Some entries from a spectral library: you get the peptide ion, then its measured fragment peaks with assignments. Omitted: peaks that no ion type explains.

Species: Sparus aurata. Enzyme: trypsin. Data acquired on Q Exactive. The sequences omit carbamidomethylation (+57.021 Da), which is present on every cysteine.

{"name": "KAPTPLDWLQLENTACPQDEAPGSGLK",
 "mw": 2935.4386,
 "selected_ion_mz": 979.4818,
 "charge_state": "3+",
 "peak_list": [[216.097,12,"NT internal"],[226.117,12,"PQ internal"],[242.148,9,"LQ internal"],[326.169,13,"PLD internal"],[341.143,10,"PQD internal"],[370.242,9,"a4"],[398.238,8,"b4"],[549.772,37,"y11^2"],[558.322,69,"y6"],[629.358,17,"y7"],[629.787,14,"y12^2"],[723.399,10,"b7"],[758.399,15,"y8"],[873.427,18,"y9"],[909.482,9,"b8"],[1001.484,9,"y10"],[1022.566,17,"b9"],[1098.537,100,"y11"],[1150.617,16,"b10"],[1258.565,31,"y12"],[1263.701,8,"b11"],[1264.701,8,"b11+i"],[1329.603,14,"y13"],[1392.747,10,"b12"],[1678.868,8,"b15"],[1838.897,8,"b16"]]}
Posterior probability: 90%

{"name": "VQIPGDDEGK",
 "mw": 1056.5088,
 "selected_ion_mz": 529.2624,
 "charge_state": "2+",
 "peak_list": [[84.081,3,"imm. K-NH3"],[86.097,21,"imm. L/I"],[129.102,5,"y1-H2O"],[130.086,5,"y1-NH3"],[200.139,4,"a2"],[204.134,7,"y2"],[211.107,28,"b2-NH3"],[228.134,100,"b2"],[270.108,5,"PGD internal"],[315.166,5,"y3-H2O"],[333.177,6,"y3"],[341.218,5,"b3"],[359.155,5,"y7^2"],[385.136,13,"PGDD internal"],[448.204,4,"y4"],[514.178,7,"PGDDE internal"],[620.251,5,"y6"],[699.292,5,"y7-H2O"],[717.304,55,"y7"],[830.387,10,"y8"]]}
Posterior probability: 99%

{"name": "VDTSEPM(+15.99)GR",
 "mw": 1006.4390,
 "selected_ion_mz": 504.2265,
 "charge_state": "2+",
 "peak_list": [[72.082,100,"imm. V"],[74.061,25,"imm. T"],[84.045,22,"imm. E-H2O"],[88.040,39,"imm. D"],[102.056,11,"imm. E"],[158.093,48,"y1-NH3"],[175.120,17,"y1"],[187.109,30,"a2"],[215.104,34,"b2"],[412.232,14,"y4-CH4SO"],[476.232,26,"y4"],[692.309,14,"y6"],[729.353,12,"y7-CH4SO"]]}
Posterior probability: 95%